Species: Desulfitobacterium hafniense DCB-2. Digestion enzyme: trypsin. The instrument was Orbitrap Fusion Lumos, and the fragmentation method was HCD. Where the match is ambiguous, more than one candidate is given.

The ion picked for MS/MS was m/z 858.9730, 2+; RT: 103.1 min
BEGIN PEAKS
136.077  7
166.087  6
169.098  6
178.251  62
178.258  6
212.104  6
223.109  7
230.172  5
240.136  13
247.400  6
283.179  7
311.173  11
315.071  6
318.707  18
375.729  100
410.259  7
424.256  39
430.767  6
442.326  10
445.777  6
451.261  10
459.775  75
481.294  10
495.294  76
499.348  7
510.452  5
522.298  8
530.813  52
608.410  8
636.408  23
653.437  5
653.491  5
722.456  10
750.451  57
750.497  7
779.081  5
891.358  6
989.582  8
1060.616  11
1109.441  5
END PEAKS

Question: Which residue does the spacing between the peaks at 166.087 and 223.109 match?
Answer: The spacing comes out at 57.022. That corresponds to glycine (G), residue mass 57.021.

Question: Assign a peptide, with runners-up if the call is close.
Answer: [TMT6plex]-VLGHNPAAALYASGF [very high]

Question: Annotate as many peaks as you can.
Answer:
imm(Y): 136.077
y1: 166.087
internal PA: 169.098
internal NP: 212.104
y2: 223.109
intact tag: 230.172
internal PAA: 240.136
internal PAAA: 311.173
internal PAAAL: 424.256
b2: 442.326
b7-NH3^2+: 451.261
b7^2+: 459.775
b8^2+: 495.294
b3: 499.348
b9-NH3^2+: 522.298
b9^2+: 530.813
a4: 608.410
b4: 636.408
a5: 722.456
b5: 750.451
b8: 989.582
b9: 1060.616

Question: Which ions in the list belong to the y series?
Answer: y1 and y2.

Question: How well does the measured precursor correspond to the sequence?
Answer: Since the calculated m/z is 858.9672, the error works out to +6.8 ppm.